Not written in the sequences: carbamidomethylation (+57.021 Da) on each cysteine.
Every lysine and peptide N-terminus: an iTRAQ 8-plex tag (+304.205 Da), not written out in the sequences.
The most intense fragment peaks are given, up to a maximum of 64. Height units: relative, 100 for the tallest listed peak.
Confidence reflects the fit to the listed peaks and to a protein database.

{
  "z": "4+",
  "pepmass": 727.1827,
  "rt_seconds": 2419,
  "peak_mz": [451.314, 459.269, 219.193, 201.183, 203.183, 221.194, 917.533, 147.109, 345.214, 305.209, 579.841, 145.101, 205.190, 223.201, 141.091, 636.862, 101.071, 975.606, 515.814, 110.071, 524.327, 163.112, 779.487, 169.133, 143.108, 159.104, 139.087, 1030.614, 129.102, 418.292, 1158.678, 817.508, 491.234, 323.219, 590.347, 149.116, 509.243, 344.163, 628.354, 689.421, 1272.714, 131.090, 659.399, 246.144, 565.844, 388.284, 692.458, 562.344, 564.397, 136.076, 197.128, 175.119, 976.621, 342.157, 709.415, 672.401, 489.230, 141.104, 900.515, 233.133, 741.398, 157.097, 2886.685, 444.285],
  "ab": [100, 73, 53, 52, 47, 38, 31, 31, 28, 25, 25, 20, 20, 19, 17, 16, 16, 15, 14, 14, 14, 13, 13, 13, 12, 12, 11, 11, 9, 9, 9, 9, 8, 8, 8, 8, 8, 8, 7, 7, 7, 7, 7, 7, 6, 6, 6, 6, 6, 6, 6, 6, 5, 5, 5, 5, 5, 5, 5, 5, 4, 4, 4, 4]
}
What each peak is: none
Putative IDs: none found

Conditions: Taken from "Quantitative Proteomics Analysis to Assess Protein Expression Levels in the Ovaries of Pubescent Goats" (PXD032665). Species of origin: Capra hircus. Conditions of this sample: strain: Anhui white goat; material: ovary; itraq mix: prepubertal and pubertal ovaries. Proteolysis was carried out with trypsin. Recorded on Q Exactive HF.